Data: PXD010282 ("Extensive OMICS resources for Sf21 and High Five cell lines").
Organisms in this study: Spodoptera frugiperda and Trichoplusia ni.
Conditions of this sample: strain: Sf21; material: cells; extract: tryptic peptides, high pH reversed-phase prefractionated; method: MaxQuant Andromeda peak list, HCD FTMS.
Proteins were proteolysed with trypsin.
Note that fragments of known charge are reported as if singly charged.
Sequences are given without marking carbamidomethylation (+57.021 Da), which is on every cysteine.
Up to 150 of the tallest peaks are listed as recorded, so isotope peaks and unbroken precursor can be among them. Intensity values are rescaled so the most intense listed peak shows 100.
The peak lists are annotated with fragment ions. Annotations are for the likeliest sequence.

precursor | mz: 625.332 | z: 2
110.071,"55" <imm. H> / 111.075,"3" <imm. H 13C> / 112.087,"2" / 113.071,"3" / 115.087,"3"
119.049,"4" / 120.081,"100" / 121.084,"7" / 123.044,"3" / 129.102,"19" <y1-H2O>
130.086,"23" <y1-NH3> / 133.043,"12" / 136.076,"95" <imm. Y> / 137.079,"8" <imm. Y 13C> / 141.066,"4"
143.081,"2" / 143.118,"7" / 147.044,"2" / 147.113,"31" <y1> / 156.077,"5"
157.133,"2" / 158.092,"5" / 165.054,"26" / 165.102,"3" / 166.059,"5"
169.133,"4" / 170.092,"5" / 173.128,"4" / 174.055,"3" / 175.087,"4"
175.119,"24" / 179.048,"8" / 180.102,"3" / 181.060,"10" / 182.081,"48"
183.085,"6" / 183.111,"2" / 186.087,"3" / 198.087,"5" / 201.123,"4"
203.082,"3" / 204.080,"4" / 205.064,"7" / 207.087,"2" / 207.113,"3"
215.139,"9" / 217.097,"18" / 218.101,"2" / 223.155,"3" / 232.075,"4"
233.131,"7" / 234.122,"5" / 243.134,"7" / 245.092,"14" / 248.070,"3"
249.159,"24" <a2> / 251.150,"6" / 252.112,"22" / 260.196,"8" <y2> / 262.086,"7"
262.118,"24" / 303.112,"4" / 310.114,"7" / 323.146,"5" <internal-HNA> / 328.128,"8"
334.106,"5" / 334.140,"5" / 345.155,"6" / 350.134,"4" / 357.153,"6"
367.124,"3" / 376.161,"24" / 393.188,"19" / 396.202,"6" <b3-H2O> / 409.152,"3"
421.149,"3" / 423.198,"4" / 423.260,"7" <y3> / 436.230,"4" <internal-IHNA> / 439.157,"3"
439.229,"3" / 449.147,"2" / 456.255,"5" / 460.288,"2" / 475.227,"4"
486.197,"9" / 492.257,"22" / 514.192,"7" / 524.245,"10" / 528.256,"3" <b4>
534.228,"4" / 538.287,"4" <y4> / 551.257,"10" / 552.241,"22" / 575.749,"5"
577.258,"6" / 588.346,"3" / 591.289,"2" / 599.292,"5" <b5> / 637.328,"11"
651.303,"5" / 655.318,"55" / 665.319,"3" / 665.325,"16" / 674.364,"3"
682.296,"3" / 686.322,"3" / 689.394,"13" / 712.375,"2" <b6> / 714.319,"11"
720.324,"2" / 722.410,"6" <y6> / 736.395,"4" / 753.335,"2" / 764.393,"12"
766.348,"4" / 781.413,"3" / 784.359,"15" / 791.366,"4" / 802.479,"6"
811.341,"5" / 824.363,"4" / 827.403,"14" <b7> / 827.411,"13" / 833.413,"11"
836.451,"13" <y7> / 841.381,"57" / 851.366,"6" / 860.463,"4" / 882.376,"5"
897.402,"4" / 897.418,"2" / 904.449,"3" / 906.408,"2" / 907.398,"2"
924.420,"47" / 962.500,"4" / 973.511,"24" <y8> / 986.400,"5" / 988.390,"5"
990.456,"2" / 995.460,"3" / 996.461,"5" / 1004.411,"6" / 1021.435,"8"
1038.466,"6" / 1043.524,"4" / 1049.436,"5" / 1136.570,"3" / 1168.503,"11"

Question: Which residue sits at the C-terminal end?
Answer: The residue is lysine (K).

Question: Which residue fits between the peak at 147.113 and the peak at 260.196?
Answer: The difference is 113.083, which corresponds to leucine or isoleucine (L/I), residue mass 113.084.

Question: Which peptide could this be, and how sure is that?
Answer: {"YIHNALDYIK": "99%"}

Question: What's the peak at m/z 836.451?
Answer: The peak at m/z 836.451 is the ion y7, which here means the last 7 residues (NALDYIK), charge 1+.

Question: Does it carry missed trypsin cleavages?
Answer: No site was missed.